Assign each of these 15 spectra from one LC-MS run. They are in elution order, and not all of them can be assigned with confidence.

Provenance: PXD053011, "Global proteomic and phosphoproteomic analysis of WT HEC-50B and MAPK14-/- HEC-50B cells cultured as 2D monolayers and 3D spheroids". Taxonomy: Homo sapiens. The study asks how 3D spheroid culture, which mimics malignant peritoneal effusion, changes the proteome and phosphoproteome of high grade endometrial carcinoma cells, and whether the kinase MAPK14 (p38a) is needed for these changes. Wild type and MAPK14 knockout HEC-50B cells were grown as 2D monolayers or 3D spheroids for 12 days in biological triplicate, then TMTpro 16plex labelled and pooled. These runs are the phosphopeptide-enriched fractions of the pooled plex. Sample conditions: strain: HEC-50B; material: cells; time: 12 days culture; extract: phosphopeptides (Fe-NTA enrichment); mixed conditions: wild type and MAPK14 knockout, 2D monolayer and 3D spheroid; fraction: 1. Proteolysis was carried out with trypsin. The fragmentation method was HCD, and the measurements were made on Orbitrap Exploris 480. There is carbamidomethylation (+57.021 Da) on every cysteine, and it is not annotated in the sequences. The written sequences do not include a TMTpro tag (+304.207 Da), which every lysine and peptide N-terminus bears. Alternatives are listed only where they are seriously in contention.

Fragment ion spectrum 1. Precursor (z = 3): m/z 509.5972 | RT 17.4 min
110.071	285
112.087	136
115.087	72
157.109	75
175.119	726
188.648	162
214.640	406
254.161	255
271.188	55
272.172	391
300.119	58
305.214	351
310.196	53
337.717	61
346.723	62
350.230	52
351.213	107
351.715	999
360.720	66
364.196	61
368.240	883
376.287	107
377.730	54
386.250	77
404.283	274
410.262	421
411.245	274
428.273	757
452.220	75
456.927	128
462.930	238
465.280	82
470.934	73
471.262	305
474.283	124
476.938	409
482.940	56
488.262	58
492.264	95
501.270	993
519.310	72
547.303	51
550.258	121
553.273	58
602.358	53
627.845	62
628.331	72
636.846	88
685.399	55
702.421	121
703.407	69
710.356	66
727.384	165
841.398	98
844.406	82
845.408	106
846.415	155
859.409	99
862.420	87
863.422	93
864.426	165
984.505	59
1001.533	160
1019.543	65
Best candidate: RTGT(+79.97)PSDPRR - highly likely
Explained intensity: 56%
Cleavages seen: 4 of 9
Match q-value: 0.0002
Interpreted peaks:
| m/z | ion |
|---|---|
| 351.715 | b4-H3PO4²⁺ |
| 501.270 | b7-H3PO4²⁺ |
| 428.273 | y3 |
| 175.119 | y1 |
| 410.262 | y3-H2O |
| 476.938 | precursor-H3PO4³⁺ |
| 214.640 | y3²⁺ |
| 305.214 | tag ion |
| 411.245 | y3-NH3 |
| 254.161 | int(PR) |
| 727.384 | y6 |
| 1001.533 | b7-H3PO4 |
| 112.087 | immonium R-NH3 |
| 550.258 | b7²⁺ |
| 702.421 | b4-H3PO4 |
| 157.109 | y1-H2O |
| 710.356 | y6-NH3 |
| 627.845 | b9-H3PO4²⁺ |
| 364.196 | y6²⁺ |
| 553.273 | int(PSDPR) |
| 300.119 | int(PSD) |
| 310.196 | b3²⁺ |
| 602.358 | b3-NH3 |

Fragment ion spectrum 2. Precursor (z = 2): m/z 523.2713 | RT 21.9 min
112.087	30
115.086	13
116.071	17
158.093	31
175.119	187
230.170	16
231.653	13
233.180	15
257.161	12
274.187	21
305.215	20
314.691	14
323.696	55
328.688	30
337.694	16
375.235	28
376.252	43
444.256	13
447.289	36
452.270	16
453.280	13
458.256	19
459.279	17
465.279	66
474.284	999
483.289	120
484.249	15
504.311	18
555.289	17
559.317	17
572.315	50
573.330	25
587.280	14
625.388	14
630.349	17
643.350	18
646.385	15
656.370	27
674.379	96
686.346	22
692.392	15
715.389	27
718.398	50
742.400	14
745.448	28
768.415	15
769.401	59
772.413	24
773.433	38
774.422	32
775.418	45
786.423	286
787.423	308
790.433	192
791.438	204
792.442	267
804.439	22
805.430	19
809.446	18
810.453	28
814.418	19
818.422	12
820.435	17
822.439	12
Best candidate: AAGS(+79.97)TVR - almost certain
Explained intensity: 40%
Cleavages seen: 6 of 6
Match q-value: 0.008
Interpreted peaks:
| m/z | ion |
|---|---|
| 474.284 | precursor-H3PO4²⁺ |
| 175.119 | y1 |
| 674.379 | b5-H3PO4 |
| 572.315 | y6-H3PO4 |
| 376.252 | b1 |
| 447.289 | b2 |
| 158.093 | y1-NH3 |
| 112.087 | immonium R-NH3 |
| 375.235 | y3 |
| 573.330 | b4-H3PO4 |
| 274.187 | y2 |
| 305.215 | tag ion |
| 504.311 | b3 |
| 444.256 | y4-H3PO4 |
| 257.161 | y2-NH3 |

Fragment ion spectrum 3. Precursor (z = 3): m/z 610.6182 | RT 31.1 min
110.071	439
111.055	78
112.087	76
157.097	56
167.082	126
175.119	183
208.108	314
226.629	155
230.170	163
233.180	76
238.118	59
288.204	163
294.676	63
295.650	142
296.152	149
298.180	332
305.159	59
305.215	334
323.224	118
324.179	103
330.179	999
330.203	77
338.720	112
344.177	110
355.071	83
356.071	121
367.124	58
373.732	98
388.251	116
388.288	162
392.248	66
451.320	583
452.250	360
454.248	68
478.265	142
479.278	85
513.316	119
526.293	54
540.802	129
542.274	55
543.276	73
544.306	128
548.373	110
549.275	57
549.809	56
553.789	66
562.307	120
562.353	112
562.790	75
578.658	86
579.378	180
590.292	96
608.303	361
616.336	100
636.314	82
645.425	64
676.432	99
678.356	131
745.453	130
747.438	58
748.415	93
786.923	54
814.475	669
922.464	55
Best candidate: M(+15.99)SS(+79.97)PPSS(+79.97)PQK - more likely than not; or M(+15.99)SS(+79.97)PPS(+79.97)SPQK - less likely; or M(+15.99)S(+79.97)SPPSS(+79.97)PQK - less likely
Too few site-determining ions to place the modification firmly.
Interpreted peaks (top candidate):
| m/z | ion |
|---|---|
| 451.320 | y1 |
| 608.303 | b3-H3PO4 |
| 452.250 | b1 |
| 305.215 | tag ion |
| 579.378 | y2 |
| 745.453 | y4-H3PO4 |
| 338.720 | y3²⁺ |
| 562.353 | y2-NH3 |
| 676.432 | y3 |
| 330.203 | y3-NH3²⁺ |
| 562.790 | y7²⁺ |

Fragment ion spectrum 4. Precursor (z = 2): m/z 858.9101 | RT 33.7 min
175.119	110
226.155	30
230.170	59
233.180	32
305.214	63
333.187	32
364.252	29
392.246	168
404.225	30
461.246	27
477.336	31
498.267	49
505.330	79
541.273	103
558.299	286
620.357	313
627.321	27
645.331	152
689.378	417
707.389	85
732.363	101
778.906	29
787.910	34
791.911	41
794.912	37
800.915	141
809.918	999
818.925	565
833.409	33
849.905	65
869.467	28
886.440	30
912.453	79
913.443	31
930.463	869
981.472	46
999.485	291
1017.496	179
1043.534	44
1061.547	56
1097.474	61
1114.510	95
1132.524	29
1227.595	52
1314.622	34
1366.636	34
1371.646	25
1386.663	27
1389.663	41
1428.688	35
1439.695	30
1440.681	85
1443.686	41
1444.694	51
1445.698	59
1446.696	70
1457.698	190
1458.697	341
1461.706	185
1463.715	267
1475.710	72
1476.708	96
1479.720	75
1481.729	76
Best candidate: SLDS(+79.97)PTSSPGAGTR - almost certain
Explained intensity: 58%
Cleavages seen: 12 of 13
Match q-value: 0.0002
Interpreted peaks:
| m/z | ion |
|---|---|
| 809.918 | precursor-H3PO4²⁺ |
| 930.463 | y10 |
| 689.378 | b4-H3PO4 |
| 620.357 | b3 |
| 999.485 | y11-H3PO4 |
| 558.299 | y6 |
| 392.246 | b1 |
| 645.331 | y7 |
| 175.119 | y1 |
| 541.273 | y6-NH3 |
| 732.363 | y8 |
| 1114.510 | y12-H3PO4 |
| 505.330 | b2 |
| 912.453 | y10-H2O |
| 849.905 | precursor-H2O²⁺ |
| 305.214 | tag ion |
| 1061.547 | b8-H3PO4 |
| 1227.595 | y13-H3PO4 |
| 833.409 | y9 |
| 333.187 | y3 |
| 913.443 | y10-NH3 |
| 477.336 | a2 |
| 404.225 | y4 |
| 364.252 | a1 |
| 627.321 | y7-H2O |
| 461.246 | y5 |

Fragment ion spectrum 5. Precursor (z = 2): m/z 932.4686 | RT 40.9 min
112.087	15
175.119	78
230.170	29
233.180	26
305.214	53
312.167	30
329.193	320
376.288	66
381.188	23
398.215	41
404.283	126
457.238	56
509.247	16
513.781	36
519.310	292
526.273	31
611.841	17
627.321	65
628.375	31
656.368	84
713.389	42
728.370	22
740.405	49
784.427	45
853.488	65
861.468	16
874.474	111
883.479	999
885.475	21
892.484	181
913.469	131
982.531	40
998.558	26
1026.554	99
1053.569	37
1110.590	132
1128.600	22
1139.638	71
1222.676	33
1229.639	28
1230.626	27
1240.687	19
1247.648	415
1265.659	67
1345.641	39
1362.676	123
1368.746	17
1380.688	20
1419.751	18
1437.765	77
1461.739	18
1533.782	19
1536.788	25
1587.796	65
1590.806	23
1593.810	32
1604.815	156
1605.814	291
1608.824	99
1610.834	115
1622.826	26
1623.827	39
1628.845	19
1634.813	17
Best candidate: VDHGAEIITQS(+79.97)PGR - almost certain
Explained intensity: 69%
Cleavages seen: 12 of 13
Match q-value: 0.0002
Interpreted peaks:
| m/z | ion |
|---|---|
| 883.479 | precursor-H3PO4²⁺ |
| 1247.648 | y12-H3PO4 |
| 329.193 | y3 |
| 519.310 | b2 |
| 1110.590 | y11-H3PO4 |
| 913.469 | b6 |
| 404.283 | b1 |
| 1362.676 | y13-H3PO4 |
| 1026.554 | b7 |
| 656.368 | b3 |
| 175.119 | y1 |
| 1437.765 | b11-H3PO4 |
| 1139.638 | b8 |
| 376.288 | a1 |
| 627.321 | y6-H3PO4 |
| 853.488 | y8-H3PO4 |
| 305.214 | tag ion |
| 740.405 | y7-H3PO4 |
| 784.427 | b5 |
| 713.389 | b4 |
| 398.215 | y4-H3PO4 |
| 982.531 | y9-H3PO4 |
| 1053.569 | y10-H3PO4 |
| 513.781 | b7²⁺ |
| 1222.676 | b9-H2O |
| 628.375 | a3 |
| 526.273 | y5-H3PO4 |
| 312.167 | y3-NH3 |
| 998.558 | a7 |
| 885.475 | a6 |
| 1240.687 | b9 |
| 1368.746 | b10 |
| 611.841 | b9-H2O²⁺ |
| 112.087 | immonium R-NH3 |

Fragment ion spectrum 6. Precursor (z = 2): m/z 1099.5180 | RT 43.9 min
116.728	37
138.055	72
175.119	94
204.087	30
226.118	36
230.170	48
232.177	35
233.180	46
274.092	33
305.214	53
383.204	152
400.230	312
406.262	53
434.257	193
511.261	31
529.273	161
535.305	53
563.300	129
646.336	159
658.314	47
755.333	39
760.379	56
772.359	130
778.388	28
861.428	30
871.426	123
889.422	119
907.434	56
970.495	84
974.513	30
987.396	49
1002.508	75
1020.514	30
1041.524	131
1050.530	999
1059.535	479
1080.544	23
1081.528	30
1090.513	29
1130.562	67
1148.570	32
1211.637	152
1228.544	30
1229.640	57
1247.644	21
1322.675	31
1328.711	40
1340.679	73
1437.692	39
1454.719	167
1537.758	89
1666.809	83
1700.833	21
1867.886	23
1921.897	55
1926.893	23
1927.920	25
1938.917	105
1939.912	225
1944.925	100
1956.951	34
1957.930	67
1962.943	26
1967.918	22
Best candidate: EET(+79.97)NEIQVVNEEPQR - almost certain
Explained intensity: 69%
Cleavages seen: 12 of 14
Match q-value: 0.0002
Interpreted peaks:
| m/z | ion |
|---|---|
| 1050.530 | precursor-H3PO4²⁺ |
| 400.230 | y3 |
| 434.257 | b1 |
| 1454.719 | y12 |
| 529.273 | y4 |
| 646.336 | b3-H3PO4 |
| 1211.637 | y10 |
| 383.204 | y3-NH3 |
| 772.359 | y6 |
| 563.300 | b2 |
| 871.426 | y7 |
| 889.422 | b5-H3PO4 |
| 175.119 | y1 |
| 1537.758 | y13-H3PO4 |
| 970.495 | y8 |
| 1666.809 | y14-H3PO4 |
| 1002.508 | b6-H3PO4 |
| 1340.679 | y11 |
| 1130.562 | b7-H3PO4 |
| 1229.640 | b8-H3PO4 |
| 760.379 | b4-H3PO4 |
| 535.305 | a2 |
| 305.214 | tag ion |
| 406.262 | a1 |
| 987.396 | b5 |
| 658.314 | y5 |
| 1328.711 | b9-H3PO4 |
| 755.333 | y6-NH3 |
| 1437.692 | y12-NH3 |
| 226.118 | int(PQ) |
| 1322.675 | y11-H2O |
| 511.261 | y4-H2O |
| 1228.544 | b7 |
| 1081.528 | y9-NH3 |
| 1090.513 | precursor-H2O²⁺ |
| 1080.544 | y9-H2O |
| 1700.833 | b12-H3PO4 |

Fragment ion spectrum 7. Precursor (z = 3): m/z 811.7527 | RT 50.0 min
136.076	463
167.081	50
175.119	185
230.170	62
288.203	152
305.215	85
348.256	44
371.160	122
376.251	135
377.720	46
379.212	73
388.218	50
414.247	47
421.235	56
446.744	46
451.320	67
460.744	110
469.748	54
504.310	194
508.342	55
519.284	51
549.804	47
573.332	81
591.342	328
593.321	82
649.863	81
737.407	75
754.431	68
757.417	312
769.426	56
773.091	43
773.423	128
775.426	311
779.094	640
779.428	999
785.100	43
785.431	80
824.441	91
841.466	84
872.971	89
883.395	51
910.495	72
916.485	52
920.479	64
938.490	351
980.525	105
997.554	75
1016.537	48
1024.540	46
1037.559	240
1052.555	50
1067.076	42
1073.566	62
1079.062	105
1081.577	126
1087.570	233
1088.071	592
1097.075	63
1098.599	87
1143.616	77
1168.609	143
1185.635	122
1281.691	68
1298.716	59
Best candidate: AQSPSYVISTGVSPSRGS(+79.97)LR - highly likely; or AQSPSYVISTGVSPS(+79.97)RGSLR - less likely
Too few site-determining ions to place the modification firmly.
Explained intensity: 68%
Cleavages seen: 8 of 19
Interpreted peaks (top candidate):
| m/z | ion |
|---|---|
| 779.428 | precursor-H3PO4³⁺ 13C |
| 779.094 | precursor-H3PO4³⁺ |
| 136.076 | immonium Y |
| 938.490 | b6 |
| 591.342 | b3 |
| 757.417 | b5-H2O |
| 775.426 | b5 |
| 1037.559 | b7 |
| 504.310 | b2 |
| 175.119 | y1 |
| 288.203 | y2 |
| 376.251 | b1 |
| 1185.635 | y12-H3PO4 |
| 980.525 | y19-H3PO4²⁺ |
| 824.441 | y16-H3PO4²⁺ |
| 872.971 | y17-H3PO4²⁺ |
| 1098.599 | y11-H3PO4 |
| 305.215 | tag ion |
| 841.466 | y8-H3PO4 |
| 593.321 | y12-H3PO4²⁺ |
| 573.332 | b3-H2O |
| 649.863 | y13-H3PO4²⁺ |
| 997.554 | y10-H3PO4 |
| 910.495 | a6 |
| 754.431 | y7-H3PO4 |
| 920.479 | b6-H2O |
| 1298.716 | y13-H3PO4 |
| 421.235 | y8-H3PO4²⁺ |
| 916.485 | y18-H3PO4²⁺ |
| 549.804 | y11-H3PO4²⁺ |
| 414.247 | y4-H3PO4 |
| 377.720 | y7-H3PO4²⁺ |
| 1024.540 | b18-H3PO4²⁺ |
| 348.256 | a1 |

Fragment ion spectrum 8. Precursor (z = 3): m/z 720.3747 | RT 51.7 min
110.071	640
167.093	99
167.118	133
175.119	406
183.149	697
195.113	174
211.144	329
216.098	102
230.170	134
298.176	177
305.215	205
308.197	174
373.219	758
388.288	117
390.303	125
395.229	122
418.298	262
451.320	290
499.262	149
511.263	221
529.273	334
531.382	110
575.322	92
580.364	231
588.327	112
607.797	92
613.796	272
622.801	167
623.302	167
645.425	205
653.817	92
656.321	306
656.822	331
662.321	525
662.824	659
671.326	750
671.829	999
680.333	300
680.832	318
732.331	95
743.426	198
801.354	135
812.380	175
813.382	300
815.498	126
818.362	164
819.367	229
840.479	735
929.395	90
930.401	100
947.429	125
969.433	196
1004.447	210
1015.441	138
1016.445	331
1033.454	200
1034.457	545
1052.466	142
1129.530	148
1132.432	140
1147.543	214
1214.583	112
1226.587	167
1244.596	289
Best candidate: ILNTS(+79.97)PDGHPYEK - more likely than not; or ILNT(+79.97)SPDGHPYEK - less likely
Too few site-determining ions to place the modification firmly.
Interpreted peaks (top candidate):
| m/z | ion |
|---|---|
| 840.479 | y4 |
| 110.071 | immonium H |
| 451.320 | y1 |
| 418.298 | b1 |
| 580.364 | y2 |
| 645.425 | b3 |
| 305.215 | tag ion |
| 743.426 | y3 |
| 815.498 | b5-H3PO4 |
| 390.303 | a1 |
| 531.382 | b2 |

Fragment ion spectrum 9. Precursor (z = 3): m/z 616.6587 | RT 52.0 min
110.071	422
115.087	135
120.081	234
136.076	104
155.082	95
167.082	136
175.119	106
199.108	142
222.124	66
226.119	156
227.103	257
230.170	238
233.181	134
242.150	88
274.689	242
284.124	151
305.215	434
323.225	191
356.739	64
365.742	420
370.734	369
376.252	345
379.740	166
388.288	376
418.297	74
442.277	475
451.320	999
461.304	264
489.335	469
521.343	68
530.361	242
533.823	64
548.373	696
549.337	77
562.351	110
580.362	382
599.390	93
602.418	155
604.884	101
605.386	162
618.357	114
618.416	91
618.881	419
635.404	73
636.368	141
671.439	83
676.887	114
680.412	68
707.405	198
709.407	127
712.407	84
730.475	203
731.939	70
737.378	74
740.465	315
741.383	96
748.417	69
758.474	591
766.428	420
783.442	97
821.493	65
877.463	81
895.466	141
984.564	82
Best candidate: ALLS(+79.97)SPEGEEK - about even; or ALLSS(+79.97)PEGEEK - less likely
Too few site-determining ions to place the modification firmly.
Interpreted peaks (top candidate):
| m/z | ion |
|---|---|
| 451.320 | y1 |
| 758.474 | b5-H3PO4 |
| 489.335 | b2 |
| 305.215 | tag ion |
| 766.428 | y4 |
| 580.362 | y2 |
| 376.252 | b1 |
| 602.418 | b3 |
| 284.124 | int(PEG) |
| 895.466 | y5 |
| 709.407 | y3 |
| 562.351 | y2-H2O |
| 671.439 | b4-H3PO4 |
| 984.564 | b7-H3PO4 |
| 877.463 | y5-H2O |
| 748.417 | y4-H2O |

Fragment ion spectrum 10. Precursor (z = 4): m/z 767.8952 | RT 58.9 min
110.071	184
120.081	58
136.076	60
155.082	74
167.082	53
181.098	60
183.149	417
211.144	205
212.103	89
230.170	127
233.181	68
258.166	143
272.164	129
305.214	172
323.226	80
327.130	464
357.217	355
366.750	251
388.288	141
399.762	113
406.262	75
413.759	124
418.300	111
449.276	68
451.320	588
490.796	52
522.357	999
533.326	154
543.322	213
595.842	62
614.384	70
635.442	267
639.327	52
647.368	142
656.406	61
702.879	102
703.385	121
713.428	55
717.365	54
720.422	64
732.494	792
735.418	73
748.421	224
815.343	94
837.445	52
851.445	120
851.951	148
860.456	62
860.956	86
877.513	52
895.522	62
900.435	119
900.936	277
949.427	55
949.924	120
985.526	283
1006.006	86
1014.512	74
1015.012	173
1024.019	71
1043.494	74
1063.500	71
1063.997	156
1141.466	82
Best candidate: LDNTPAS(+79.97)PPRS(+79.97)PAEPNDIPIAK - highly likely
Explained intensity: 57%
Cleavages seen: 10 of 21
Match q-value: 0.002
Interpreted peaks:
| m/z | ion |
|---|---|
| 522.357 | y2 |
| 732.494 | y4 |
| 451.320 | y1 |
| 327.130 | int(PND) |
| 183.149 | int(IP-CO) |
| 985.526 | b7-H3PO4 |
| 635.442 | y3 |
| 366.750 | y4²⁺ |
| 748.421 | b4 |
| 211.144 | int(IP) |
| 305.214 | tag ion |
| 1063.997 | b17-H3PO4²⁺ 13C |
| 533.326 | b2 |
| 647.368 | b3 |
| 949.924 | b14²⁺ 13C |
| 900.435 | b14-H3PO4²⁺ |
| 418.300 | b1 |
| 212.103 | int(PN) |
| 1063.500 | b17-H3PO4²⁺ |
| 720.422 | a4 |
| 949.427 | b14²⁺ |
| 717.365 | b10²⁺ |

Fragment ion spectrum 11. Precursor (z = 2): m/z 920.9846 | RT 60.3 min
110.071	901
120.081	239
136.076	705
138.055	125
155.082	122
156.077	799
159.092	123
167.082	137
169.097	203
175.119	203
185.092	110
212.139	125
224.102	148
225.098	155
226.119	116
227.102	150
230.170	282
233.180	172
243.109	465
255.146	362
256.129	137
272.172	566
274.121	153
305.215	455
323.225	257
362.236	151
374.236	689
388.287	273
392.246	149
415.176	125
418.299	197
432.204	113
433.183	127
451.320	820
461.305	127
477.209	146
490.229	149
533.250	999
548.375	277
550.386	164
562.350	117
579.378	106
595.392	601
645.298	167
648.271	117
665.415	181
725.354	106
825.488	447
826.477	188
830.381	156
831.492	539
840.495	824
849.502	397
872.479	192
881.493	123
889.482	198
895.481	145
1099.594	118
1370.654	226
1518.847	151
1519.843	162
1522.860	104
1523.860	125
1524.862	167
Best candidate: GVSM(+15.99)SLPSS(+79.97)PLLPR - more likely than not; or GVSM(+15.99)SLPS(+79.97)SPLLPR - less likely
Too few site-determining ions to place the modification firmly.
Interpreted peaks (top candidate):
| m/z | ion |
|---|---|
| 595.392 | y5 |
| 272.172 | y2 |
| 831.492 | b6-CH4SO |
| 305.215 | tag ion |
| 255.146 | y2-NH3 |
| 175.119 | y1 |
| 362.236 | b1 |
| 895.481 | b6 |
| 461.305 | b2 |

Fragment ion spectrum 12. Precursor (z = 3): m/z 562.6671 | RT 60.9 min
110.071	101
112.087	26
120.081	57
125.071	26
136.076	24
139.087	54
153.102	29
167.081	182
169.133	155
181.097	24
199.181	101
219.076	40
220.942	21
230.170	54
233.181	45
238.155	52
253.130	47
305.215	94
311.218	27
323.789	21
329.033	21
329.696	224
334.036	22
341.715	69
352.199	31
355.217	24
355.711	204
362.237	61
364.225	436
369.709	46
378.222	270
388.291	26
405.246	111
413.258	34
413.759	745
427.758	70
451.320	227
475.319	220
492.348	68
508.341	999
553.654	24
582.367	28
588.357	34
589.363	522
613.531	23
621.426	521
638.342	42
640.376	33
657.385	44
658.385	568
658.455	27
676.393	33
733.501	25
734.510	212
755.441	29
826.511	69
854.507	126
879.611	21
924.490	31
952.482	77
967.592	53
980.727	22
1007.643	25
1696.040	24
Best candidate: GLNS(+79.97)PVLIGK - almost certain
Explained intensity: 49%
Cleavages seen: 7 of 9
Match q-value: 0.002
Interpreted peaks:
| m/z | ion |
|---|---|
| 508.341 | y2 |
| 658.385 | b4-H3PO4 |
| 589.363 | b3 |
| 621.426 | y3 |
| 451.320 | y1 |
| 475.319 | b2 |
| 734.510 | y4 |
| 854.507 | b6-H3PO4 |
| 305.215 | tag ion |
| 952.482 | b6 |
| 362.237 | b1 |
| 967.592 | b7-H3PO4 |
| 924.490 | a6 |
| 755.441 | b5-H3PO4 |
| 311.218 | y3²⁺ |

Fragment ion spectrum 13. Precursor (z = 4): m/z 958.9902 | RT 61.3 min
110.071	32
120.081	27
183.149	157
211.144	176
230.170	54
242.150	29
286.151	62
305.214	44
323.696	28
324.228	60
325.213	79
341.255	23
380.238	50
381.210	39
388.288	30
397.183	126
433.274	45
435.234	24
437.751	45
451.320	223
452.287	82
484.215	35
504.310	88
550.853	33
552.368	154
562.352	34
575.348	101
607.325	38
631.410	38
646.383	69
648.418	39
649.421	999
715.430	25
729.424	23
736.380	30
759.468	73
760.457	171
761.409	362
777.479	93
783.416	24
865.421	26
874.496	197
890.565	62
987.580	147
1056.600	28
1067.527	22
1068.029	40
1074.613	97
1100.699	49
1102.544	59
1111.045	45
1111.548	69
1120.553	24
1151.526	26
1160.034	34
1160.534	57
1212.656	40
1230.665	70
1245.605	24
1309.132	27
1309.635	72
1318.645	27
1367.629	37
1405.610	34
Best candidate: GAAAADLLSSS(+79.97)PESQHGGTQSPGGGQPLLQPTK - about even; or GAAAADLLSSSPESQHGGTQS(+79.97)PGGGQPLLQPTK - less likely; or GAAAADLLSS(+79.97)SPESQHGGTQSPGGGQPLLQPTK - less likely
Too few site-determining ions to place the modification firmly.
Interpreted peaks (top candidate):
| m/z | ion |
|---|---|
| 649.421 | y3 |
| 761.409 | b6 |
| 451.320 | y1 |
| 874.496 | b7 |
| 211.144 | int(PL) |
| 760.457 | y4-NH3 |
| 183.149 | int(PL-CO) |
| 552.368 | y2 |
| 987.580 | b8 |
| 397.183 | int(PGGGQ) |
| 575.348 | b4 |
| 1074.613 | b9 |
| 777.479 | y4 |
| 504.310 | b3 |
| 452.287 | int(QPLL) |
| 325.213 | y3²⁺ |
| 759.468 | y4-H2O |
| 1230.665 | b11-H3PO4 |
| 646.383 | b5 |
| 890.565 | y5 |
| 324.228 | int(PLL) |
| 1160.534 | b21-NH3²⁺ |
| 380.238 | y4-H2O²⁺ |
| 1100.699 | y7 |
| 433.274 | b2 |
| 305.214 | tag ion |
| 631.410 | y3-H2O |
| 1160.034 | b21-H2O²⁺ |
| 550.853 | y7²⁺ |
| 110.071 | immonium H |
| 242.150 | int(LQ) |
| 1056.600 | b9-H2O |

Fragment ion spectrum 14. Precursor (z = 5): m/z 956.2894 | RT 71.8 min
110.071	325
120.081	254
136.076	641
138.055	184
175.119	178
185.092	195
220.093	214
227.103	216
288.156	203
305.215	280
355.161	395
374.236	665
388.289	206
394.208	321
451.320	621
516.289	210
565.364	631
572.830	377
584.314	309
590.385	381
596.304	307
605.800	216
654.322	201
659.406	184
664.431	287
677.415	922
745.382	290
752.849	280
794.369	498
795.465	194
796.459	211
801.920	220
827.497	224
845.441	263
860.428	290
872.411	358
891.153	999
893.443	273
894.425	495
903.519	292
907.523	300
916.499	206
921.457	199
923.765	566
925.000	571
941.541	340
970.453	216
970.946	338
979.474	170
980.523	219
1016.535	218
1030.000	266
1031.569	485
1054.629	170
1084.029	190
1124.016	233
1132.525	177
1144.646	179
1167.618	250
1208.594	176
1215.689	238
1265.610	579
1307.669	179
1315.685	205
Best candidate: S(+79.97)PPVQPHT(+79.97)PVTISLGTAPSLQNNQPVEFNHAINYVNK - highly likely
Explained intensity: 36%
Cleavages seen: 10 of 36
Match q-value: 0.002
Interpreted peaks:
| m/z | ion |
|---|---|
| 136.076 | immonium Y |
| 565.364 | y2 |
| 451.320 | y1 |
| 925.000 | y13²⁺ |
| 794.369 | b11-H2O²⁺ |
| 894.425 | b13-H2O²⁺ |
| 941.541 | y5 |
| 110.071 | immonium H |
| 664.431 | y3 |
| 752.849 | b10²⁺ |
| 305.215 | tag ion |
| 893.443 | b5 |
| 1030.000 | b16-H2O²⁺ |
| 120.081 | immonium F |
| 827.497 | y4 |
| 980.523 | y14-NH3²⁺ |
| 605.800 | b8-H3PO4²⁺ |
| 1315.685 | y20²⁺ |
| 654.322 | b9-H3PO4²⁺ |
| 795.465 | b5-H3PO4 |
| 979.474 | b15-H2O²⁺ |
| 1054.629 | y6 |

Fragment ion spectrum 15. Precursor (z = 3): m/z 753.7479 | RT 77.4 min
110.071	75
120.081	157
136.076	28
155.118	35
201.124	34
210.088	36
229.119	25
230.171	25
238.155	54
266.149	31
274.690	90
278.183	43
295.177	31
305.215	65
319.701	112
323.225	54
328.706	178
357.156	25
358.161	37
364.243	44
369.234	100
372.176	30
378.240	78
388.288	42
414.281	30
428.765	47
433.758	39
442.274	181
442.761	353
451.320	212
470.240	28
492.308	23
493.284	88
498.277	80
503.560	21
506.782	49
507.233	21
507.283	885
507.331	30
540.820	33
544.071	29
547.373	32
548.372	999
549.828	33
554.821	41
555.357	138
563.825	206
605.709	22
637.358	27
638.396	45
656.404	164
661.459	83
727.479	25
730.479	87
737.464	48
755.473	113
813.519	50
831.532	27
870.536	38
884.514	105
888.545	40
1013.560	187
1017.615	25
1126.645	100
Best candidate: HLTVEELFGTS(+79.97)LPK - highly likely; or HLTVEELFGT(+79.97)SLPK - less likely
Too few site-determining ions to place the modification firmly.
Explained intensity: 84%
Cleavages seen: 11 of 13
Interpreted peaks (top candidate):
| m/z | ion |
|---|---|
| 548.372 | y2 |
| 507.283 | b6²⁺ |
| 442.761 | b5²⁺ |
| 451.320 | y1 |
| 563.825 | b7²⁺ |
| 1013.560 | b6 |
| 442.274 | b1 |
| 328.706 | b3²⁺ |
| 656.404 | b3 |
| 120.081 | immonium F |
| 555.357 | b2 |
| 755.473 | b4 |
| 319.701 | b3-H2O²⁺ |
| 884.514 | b5 |
| 369.234 | b4-H2O²⁺ |
| 1126.645 | b7 |
| 274.690 | y2²⁺ |
| 730.479 | y4-H3PO4 |
| 661.459 | y3 |
| 498.277 | b6-H2O²⁺ |
| 378.240 | b4²⁺ |
| 110.071 | immonium H |
| 305.215 | tag ion |
| 737.464 | b4-H2O |
| 638.396 | b3-H2O |
| 278.183 | b2²⁺ |
| 554.821 | b7-H2O²⁺ |
| 888.545 | y6-H3PO4 |
| 433.758 | b5-H2O²⁺ |
| 358.161 | int(VEE) |
| 201.124 | int(TV) |
| 372.176 | int(EEL) |
| 414.281 | a1 |
| 831.532 | y5-H3PO4 |
| 637.358 | b8²⁺ |
| 229.119 | int(VE) |
| 727.479 | a4 |